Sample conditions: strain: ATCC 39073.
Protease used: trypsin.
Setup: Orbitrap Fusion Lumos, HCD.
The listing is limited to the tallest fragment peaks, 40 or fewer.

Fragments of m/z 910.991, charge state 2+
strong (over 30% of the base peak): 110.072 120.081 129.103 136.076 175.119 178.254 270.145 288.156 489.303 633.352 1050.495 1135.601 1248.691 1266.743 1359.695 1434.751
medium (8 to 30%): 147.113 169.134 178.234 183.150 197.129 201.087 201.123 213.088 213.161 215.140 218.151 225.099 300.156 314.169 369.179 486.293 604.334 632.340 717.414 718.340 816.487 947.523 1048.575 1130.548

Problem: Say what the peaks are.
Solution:
y1+ +K 147.11
y2+ +A 218.15
y5+ +GTL 489.30
y6+ +D 604.33
y7+ +I 717.41
y8+ +V 816.49
y9+ +M 947.52
y10+ +T 1048.58
y11+ +S 1135.60
y12+ +L 1248.69
y14+ +DA 1434.75
b3+ +SSI 288.16
y1-H2O+ 129.10
y2-NH3+ 201.12
b3-H2O+ 270.15
int(TL-H2O) 197.13
int(IV) 213.16
int(TL) 215.14
int(DAL) 300.16

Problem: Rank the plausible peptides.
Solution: SSIVDALSTMVIDGTLAK 0.99

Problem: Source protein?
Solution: Glyceraldehyde-3-phosphate dehydrogenase (Moth_0262, Q2RLU2), residues 291 to 308; number of other genes with the same peptide: 1.

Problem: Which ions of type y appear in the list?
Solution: y1, y2, y5, y6, y7, y8, y9, y10, y11, y12 and y14.

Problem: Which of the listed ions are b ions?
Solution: b3.